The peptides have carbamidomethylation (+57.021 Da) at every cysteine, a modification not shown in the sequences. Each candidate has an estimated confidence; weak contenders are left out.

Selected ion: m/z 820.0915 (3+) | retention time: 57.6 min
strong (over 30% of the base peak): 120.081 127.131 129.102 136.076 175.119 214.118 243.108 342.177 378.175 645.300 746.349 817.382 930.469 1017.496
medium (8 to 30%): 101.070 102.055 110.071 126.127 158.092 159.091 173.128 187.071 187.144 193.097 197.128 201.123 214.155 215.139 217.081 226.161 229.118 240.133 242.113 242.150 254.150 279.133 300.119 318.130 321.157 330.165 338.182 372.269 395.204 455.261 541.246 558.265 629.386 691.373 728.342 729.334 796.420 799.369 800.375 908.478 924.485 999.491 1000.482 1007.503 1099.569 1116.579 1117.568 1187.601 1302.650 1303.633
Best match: VNQIGTLSETLDAVSLATSYGYR, probability 90%
Molecular formula: C107H172N28O38; Theoretical neutral mass: 2457.2387 Da; Matched intensity: 72%; Bonds covered: 14 of 22; Neutral mass: 2457.253 Da; Residues the ladder does not order: V1-N2, G5-D12
Assigned peaks:
- y1, 175.119
- y2, 338.182
- y3, 395.204
- y4, 558.265
- y5, 645.300
- y6, 746.349
- y7, 817.382
- y8, 930.469
- y9, 1017.496
- y10, 1116.579
- y11, 1187.601
- b2, 214.118
- b3, 342.177
- b4, 455.261
- y1-NH3, 158.092
- y2-NH3, 321.157
- y3-NH3, 378.175
- y4-NH3, 541.246
- y6-H2O, 728.342
- y7-H2O, 799.369
- y9-H2O, 999.491
- y9-NH3, 1000.482
- b8-NH3, 796.420
- b9-H2O, 924.485
- internal-LS-CO, 173.128
- internal-DA, 187.071
- internal-TL-CO, 187.144
- internal-TL-H2O, 197.128
- internal-LS, 201.123
- internal-QI-CO, 214.155
- internal-TL, 215.139
- internal-SE, 217.081
- internal-LD, 229.118
- internal-QI, 242.150
- internal-NQ, 243.108
- internal-SET-H2O, 300.119
- internal-SET, 318.130
- internal-LSE, 330.165
- Imm-Q, 101.070
- Imm-E, 102.055
- Imm-Y, 136.076

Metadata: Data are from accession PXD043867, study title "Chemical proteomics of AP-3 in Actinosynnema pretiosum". The sample was taken from Actinosynnema pretiosum. Experimental condition: strain: ATCC 31280; material: mycelium cell lysate; genotype: wild type; extract: photoaffinity probe pull-down, streptavidin enrichment; tmt mix: dead-YNE control probe (126) and QG-YNE AP-3 probe (127). Protease used: trypsin. MS/MS on Orbitrap Fusion Lumos, fragmentation by HCD.